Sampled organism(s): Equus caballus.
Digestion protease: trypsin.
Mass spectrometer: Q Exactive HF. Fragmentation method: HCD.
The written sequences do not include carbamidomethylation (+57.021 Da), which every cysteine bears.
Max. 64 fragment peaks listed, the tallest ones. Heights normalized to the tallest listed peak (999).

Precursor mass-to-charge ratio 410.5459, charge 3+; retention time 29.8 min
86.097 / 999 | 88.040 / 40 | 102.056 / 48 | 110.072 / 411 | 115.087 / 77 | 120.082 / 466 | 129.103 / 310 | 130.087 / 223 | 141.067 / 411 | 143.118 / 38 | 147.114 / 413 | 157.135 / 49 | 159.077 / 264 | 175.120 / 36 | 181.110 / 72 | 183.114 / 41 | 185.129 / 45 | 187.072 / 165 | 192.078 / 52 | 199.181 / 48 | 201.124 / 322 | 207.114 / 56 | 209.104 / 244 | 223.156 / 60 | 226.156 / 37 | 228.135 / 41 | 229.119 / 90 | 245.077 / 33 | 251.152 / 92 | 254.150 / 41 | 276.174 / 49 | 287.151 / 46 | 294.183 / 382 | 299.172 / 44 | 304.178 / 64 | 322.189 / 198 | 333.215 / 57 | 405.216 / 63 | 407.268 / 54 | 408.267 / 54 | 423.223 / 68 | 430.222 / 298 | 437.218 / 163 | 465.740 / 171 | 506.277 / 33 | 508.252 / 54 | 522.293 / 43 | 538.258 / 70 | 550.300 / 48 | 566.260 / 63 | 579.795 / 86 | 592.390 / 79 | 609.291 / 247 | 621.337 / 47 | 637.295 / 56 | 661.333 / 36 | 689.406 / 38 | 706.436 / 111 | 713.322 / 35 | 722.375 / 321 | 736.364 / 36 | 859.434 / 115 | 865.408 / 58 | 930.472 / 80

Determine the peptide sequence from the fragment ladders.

Precursor m/z 410.5459, charge 3+, neutral mass 1228.616 Da.

Take water plus a proton (19.018) as the start and read the y series from the C-terminus:
y1 147.114: +128.096 = K
y2 294.183: +147.069 = F
y3 423.223: +129.040 = E
y4 538.258: +115.035 = D
y5 609.291: +71.033 = A
y6 722.375: +113.084 = L/I
y7 859.434: +137.059 = H
y8 930.472: +71.038 = A
From the end of the y ladder to the whole peptide (MH+): 299.15 = a gap consistent with L/I + W

b ions: N-terminus first, starting mass one proton (1.007):
b? 187.072: +186.065 = a gap consistent with W, or A + D, or E + G
b? 508.252: +321.180 = a stretch of undetermined residues
b? 621.337: +113.085 = L/I

b 187.072 plus y 930.472 differs from the neutral mass plus two protons by 113.09 = L/I

From these steps alone: [186.065 Da]LAHLADEFK. Leu and Ile weigh the same, so both are written L.

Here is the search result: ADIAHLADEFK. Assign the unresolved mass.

186.065: AD, 186.064 by calculation
The whole peptide comes to 1228.609 Da, against 1228.616 measured.

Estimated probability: 0.99
Peaks accounted for:
* 86.10 = imm(L/I)
* 88.04 = imm(D)
* 102.06 = imm(E)
* 110.07 = imm(H)
* 120.08 = imm(F)
* 129.10 = y1-H2O+
* 130.09 = y1-NH3+
* 147.11 = y1+
* 157.14 = int(IA-CO)
* 159.08 = a2+
* 181.11 = int(AH-CO)
* 185.13 = int(IA)
* 187.07 = b2+
* 201.12 = int(DI-CO)
* 209.10 = int(AH)
* 223.16 = int(HL-CO)
* 229.12 = int(DI)
* 245.08 = int(DE)
* 251.15 = int(HL)
* 276.17 = y2-H2O+
* 294.18 = y2+
* 322.19 = int(IAH)
* 405.22 = y3-H2O+
* 423.22 = y3+
* 430.22 = y7++
* 437.22 = int(DIAH)
* 465.74 = y8++
* 508.25 = b5+
* 538.26 = y4+
* 579.80 = y10++
* 609.29 = y5+
* 621.34 = b6+
* 722.38 = y6+
* 859.43 = y7+
* 930.47 = y8+